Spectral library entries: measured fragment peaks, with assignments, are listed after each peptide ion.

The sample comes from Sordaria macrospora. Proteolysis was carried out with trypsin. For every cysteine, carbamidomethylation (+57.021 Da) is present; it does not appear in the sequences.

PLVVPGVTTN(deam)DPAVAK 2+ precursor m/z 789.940
<pre>
110.070 [0.03]
120.081 [0.04]
129.102 [0.06] = y1-18
136.076 [0.06]
147.113 [0.05] = y1
155.082 [0.03] = PG internal
159.092 [0.07]
169.098 [0.01] = PA internal
171.149 [0.01]
175.119 [0.04]
183.149 [0.22] = a2
197.129 [0.02] = VP internal
198.482 [0.02]
201.123 [0.01] = y2-17
211.144 [0.59] = b2
213.160 [0.02] = LV internal
218.149 [0.04] = y2
254.151 [0.02] = VPG internal
268.166 [0.03] = PAV internal
289.161 [0.02]
301.186 [0.07]
310.212 [0.94] = b3
317.217 [0.03] = y3
339.203 [0.02] = PAVA internal
381.285 [0.19] = a4
407.260 [0.02]
409.280 [0.19] = b4
485.307 [0.40] = y5
503.250 [0.01]
571.272 [0.05] = PGVTTN(deam) internal
576.298 [0.06]
585.802 [0.08] = y12(2+)
600.340 [0.06] = y6
608.777 [0.03]
634.305 [0.03]
635.336 [0.02] = y13(2+)
644.324 [0.02]
668.292 [0.04]
686.298 [0.20]
700.312 [0.02]
715.353 [0.02] = y7
785.376 [0.03]
816.402 [0.04] = y8
848.431 [0.02]
854.386 [0.05]
917.455 [0.12] = y9
925.438 [0.03]
935.432 [0.02]
949.478 [0.04]
953.449 [0.09]
1016.517 [0.02] = y10
1024.486 [0.05]
1026.413 [0.02]
1051.524 [0.01]
1052.501 [0.02]
1062.561 [0.03]
1073.543 [0.08] = y11
1094.562 [0.02] = b11
1152.582 [0.04] = y12-18
1170.601 [1.00] = y12
1190.504 [0.02]
1206.470 [0.03]
1269.670 [0.10] = y13
1368.726 [0.04] = y14
</pre>
Probability correct: 98%